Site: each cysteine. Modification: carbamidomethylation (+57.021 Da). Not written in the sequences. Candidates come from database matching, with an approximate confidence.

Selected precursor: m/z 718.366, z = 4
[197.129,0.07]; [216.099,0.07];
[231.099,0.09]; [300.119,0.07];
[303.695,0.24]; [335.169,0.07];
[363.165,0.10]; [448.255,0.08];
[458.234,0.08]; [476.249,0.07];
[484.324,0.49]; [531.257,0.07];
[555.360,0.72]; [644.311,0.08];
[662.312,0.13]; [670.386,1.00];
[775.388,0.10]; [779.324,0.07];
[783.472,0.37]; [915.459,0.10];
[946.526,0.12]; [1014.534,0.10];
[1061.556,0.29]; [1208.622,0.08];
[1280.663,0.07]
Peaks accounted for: 670.39 is y(6), 555.36 is y(5), 484.32 is y(4), 783.47 is y(7), 1061.56 is y(9), 662.31 is b(7), 946.53 is y(8), 775.39 is b(8), 915.46 is b(10)-H2O, 1014.53 is b(11)-H2O, 363.17 is b(4), 231.10 is int TE, 458.23 is b(5)-H2O, 644.31 is b(7)-H2O, 448.26 is a(5), 1208.62 is y(10), 476.25 is b(5), 335.17 is a(4), 216.10 is b(3), 197.13 is int PV
Match: TGGFIGEIASVITESEAFDYLDAPVLR, highly likely, 90%
PTMs: none | Backbone bonds with an ion: 12 of 26 | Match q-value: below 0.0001 | Order not fixed by the main ion series: T1-G3, G6-E7, A9-A17, P24-R27

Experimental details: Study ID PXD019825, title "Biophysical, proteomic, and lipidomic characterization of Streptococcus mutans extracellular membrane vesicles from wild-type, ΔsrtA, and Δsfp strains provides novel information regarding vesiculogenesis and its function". Derived from Streptococcus mutans serotype C. Experimental condition: material: cytoplasmic membrane; medium: Terleckyj defined medium; genotype: srtA deletion. The protein sample was treated with trypsin for digestion. Acquisition was done on Q Exactive HF.